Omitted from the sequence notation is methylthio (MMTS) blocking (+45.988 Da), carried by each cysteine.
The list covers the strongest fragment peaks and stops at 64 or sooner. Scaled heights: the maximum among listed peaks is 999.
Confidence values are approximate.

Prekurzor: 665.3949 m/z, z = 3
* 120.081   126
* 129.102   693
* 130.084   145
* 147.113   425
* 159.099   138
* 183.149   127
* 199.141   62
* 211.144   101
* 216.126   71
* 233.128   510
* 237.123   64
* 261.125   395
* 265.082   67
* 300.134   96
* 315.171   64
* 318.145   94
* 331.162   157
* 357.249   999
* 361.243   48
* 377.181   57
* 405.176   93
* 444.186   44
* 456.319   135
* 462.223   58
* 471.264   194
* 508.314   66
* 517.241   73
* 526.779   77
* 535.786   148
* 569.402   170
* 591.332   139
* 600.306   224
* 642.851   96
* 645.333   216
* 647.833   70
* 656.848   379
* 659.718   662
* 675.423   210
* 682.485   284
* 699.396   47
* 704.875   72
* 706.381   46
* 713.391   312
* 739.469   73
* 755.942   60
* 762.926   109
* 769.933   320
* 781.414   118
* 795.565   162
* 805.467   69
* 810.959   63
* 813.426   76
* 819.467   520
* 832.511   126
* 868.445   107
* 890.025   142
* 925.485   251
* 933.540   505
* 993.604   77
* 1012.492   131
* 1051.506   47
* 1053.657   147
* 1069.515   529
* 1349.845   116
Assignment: KSDWKPAKEEIILVPLK
P(correct): 99%
Mods: none
Elemental formula: C94H156N22O25
Precursor error: +0.8 ppm
Matched intensity: 67%
Cleavages seen: 14 of 16
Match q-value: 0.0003
Annotation: y(1)-H2O+ 129.102 | y(1)-NH3+ 130.084 | y(1)+ 147.113 | internal PL-CO 183.149 | internal PL 211.144 | b(3)+ 331.162 | y(3)+ 357.249 | y(4)+ 456.319 | b(8)++ 471.264 | b(4)+ 517.241 | b(9)-H2O++ 526.779 | b(9)++ 535.786 | y(5)+ 569.402 | b(10)++ 600.306 | b(5)+ 645.333 | b(11)++ 656.848 | p-NH3+++ 659.718 | y(12)++ 675.423 | y(6)+ 682.485 | b(12)-NH3++ 704.875 | b(12)++ 713.391 | y(13)++ 739.469 | b(13)++ 769.933 | y(7)+ 795.565 | b(14)-NH3++ 810.959 | b(7)+ 813.426 | b(14)++ 819.467 | y(14)++ 832.511 | y(15)++ 890.025 | y(16)++ 933.540 | y(9)+ 1053.657 | y(12)+ 1349.845

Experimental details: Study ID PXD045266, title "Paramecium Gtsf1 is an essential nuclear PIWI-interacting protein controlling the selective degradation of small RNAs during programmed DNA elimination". Sampled organism(s): Paramecium triaurelia. The study asks how germline-specific scnRNAs are selected during programmed DNA elimination in Paramecium and identifies Gtsf1 as a Ptiwi09 partner. For the proteomics, 3xFLAG-Ptiwi09-expressing cells and non-transformed control cells near the onset of autogamy were used for anti-FLAG immunoprecipitation. Co-purified proteins were compared by label-free MS: four Ptiwi09 IP replicates against two control IP replicates. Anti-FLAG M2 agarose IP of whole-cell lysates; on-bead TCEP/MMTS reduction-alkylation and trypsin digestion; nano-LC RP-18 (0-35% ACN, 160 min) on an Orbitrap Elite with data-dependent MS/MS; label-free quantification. Recorded for this sample: strain: 51; material: whole cells; time: about 1.5 h before onset of autogamy; extract: anti-FLAG immunoprecipitation. The peptides come from proteins digested with trypsin. The peptides were measured on LTQ Orbitrap Elite.